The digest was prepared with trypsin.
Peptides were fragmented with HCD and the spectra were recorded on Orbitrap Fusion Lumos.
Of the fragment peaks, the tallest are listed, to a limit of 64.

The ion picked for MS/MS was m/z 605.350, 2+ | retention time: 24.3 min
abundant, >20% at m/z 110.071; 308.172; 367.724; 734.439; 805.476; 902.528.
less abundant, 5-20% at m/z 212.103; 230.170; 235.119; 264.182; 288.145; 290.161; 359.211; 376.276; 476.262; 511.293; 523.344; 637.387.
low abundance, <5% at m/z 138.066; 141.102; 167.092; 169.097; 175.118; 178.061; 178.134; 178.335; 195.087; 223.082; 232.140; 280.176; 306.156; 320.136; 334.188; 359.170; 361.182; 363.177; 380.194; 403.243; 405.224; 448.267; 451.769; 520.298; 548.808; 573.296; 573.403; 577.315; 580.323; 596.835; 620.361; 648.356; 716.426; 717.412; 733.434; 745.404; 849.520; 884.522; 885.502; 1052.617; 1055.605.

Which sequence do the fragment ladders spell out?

Converting the precursor at m/z 605.350 (2+) to neutral mass gives 1208.685 Da.

Stepping through the y ions from the C-terminus, beginning from water plus a proton (19.018):
y1 376.276: +357.258 = K(+229.16)
y2 523.344: +147.068 = F
y3 637.387: +114.043 = N
y4 734.439: +97.052 = P
y5 805.476: +71.037 = A
y6 902.528: +97.052 = P
Last y ion to MH+: 307.16 = an unresolved gap

b series, reading in from the N-terminus, initial value a proton (1.007):
b(n) 308.172: +307.165 = an unresolved gap
b(n) 405.224: +97.052 = P
b(n) 476.262: +71.038 = A

These singly charged ions give only part of the sequence: [307.165 Da]PAPNFK[+229.1629].

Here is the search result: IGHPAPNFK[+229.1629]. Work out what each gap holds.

Gap 307.165 -> IGH (307.164)
Peptide mass: 1208.687 Da (calculated).

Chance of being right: 0.99
Fragment assignments:
110.071,imm. H
141.102,internal-PA-CO
167.092,internal-GH-CO
169.097,internal-PA
195.087,internal-GH
212.103,internal-PN
230.170,whole tag
235.119,internal-HP
280.176,a(3)
290.161,b(3)-H2O
306.156,internal-HPA
308.172,b(3)
359.170,internal-PNF
359.211,y(4)-NH3(2+)
363.177,internal-GHPA
367.724,y(4)(2+)
376.276,y(1)
380.194,internal-PAPN
403.243,y(5)(2+)
405.224,b(4)
448.267,a(5)
451.769,y(6)(2+)
476.262,b(5)
520.298,y(7)(2+)
523.344,y(2)
548.808,y(8)(2+)
596.835,precursor-NH3(2+)
620.361,y(3)-NH3
637.387,y(3)
716.426,y(4)-H2O
717.412,y(4)-NH3
734.439,y(4)
805.476,y(5)
885.502,y(6)-NH3
902.528,y(6)